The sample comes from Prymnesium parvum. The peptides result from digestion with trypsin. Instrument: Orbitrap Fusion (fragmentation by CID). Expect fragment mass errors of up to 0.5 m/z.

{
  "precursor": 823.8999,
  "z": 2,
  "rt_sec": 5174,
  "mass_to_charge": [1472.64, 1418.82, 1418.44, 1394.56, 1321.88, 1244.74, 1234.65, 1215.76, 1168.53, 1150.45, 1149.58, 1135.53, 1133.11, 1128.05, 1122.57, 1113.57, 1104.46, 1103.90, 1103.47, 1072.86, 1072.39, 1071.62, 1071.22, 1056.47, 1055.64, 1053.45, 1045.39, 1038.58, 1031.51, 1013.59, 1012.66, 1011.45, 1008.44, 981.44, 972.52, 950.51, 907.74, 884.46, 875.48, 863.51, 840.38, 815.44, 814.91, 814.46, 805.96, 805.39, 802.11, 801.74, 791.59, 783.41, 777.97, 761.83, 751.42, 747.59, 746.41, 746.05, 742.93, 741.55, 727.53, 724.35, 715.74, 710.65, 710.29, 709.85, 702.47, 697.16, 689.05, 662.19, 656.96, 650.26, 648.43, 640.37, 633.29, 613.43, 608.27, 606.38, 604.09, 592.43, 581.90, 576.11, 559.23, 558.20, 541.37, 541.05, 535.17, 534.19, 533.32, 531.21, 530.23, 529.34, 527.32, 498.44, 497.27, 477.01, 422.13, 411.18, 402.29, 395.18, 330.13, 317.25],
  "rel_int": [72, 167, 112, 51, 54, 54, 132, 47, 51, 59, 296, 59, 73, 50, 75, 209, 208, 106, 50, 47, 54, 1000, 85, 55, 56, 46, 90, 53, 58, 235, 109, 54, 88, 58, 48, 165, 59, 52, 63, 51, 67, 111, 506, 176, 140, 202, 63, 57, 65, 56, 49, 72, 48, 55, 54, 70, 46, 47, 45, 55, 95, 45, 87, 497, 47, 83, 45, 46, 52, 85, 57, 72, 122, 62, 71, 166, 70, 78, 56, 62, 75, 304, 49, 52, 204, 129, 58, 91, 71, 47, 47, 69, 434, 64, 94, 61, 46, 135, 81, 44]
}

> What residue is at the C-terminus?
Arginine, written R.

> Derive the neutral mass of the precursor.
1645.785 Da. Working: subtract the proton mass 1.00728 from the m/z, then multiply by 2.

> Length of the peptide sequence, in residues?
The peptide is 14 residues long.

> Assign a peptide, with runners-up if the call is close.
1. NNPSYPVELEESLR | 99%

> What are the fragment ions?
395.18: b4-H2O, 558.20: b5-H2O, 633.29: y5, 709.85: y12(2+), 746.41: y6, 814.91: parent-H2O(2+), 875.48: y7, 884.46: b8-NH3, 1071.62: y9, 1234.65: y10, 1418.82: y12, 1472.64: b13